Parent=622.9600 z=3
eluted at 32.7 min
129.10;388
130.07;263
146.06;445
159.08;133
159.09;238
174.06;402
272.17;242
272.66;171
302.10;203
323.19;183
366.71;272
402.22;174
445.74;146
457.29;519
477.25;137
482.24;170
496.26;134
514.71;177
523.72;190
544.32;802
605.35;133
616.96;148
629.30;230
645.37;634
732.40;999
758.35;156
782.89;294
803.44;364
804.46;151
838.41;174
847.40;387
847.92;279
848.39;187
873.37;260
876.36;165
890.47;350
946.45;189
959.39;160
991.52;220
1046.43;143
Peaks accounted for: 146.06 -> a1; 159.08 -> internal-SA; 159.09 -> imm W; 174.06 -> b1; 272.17 -> y2; 272.66 -> y5(2+); 323.19 -> y6(2+); 366.71 -> y7(2+); 402.22 -> y8(2+); 445.74 -> y9(2+); 457.29 -> y4; 496.26 -> y10(2+); 523.72 -> b9-H2O(2+); 544.32 -> y5; 616.96 -> prec-H2O(3+); 645.37 -> y6; 732.40 -> y7; 782.89 -> y15(2+); 803.44 -> y8; 838.41 -> y16-H2O(2+); 876.36 -> b7; 890.47 -> y9; 959.39 -> b8-H2O; 991.52 -> y10; 1046.43 -> b9-H2O
Possible identities:
1) (+42.01)-MESDKGWTSASTSGKPR (prob. 99%)
PTMs: acetylation on the N-terminus
Mass error: +0.2 ppm
Matched intensity: 70%
Observed mass: 1865.858 Da
Stretches of unproven order: S3-W7, G14-K15, P16-R17

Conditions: Sample source (organism): Homo sapiens. Tandem mass spectra were obtained by HCD.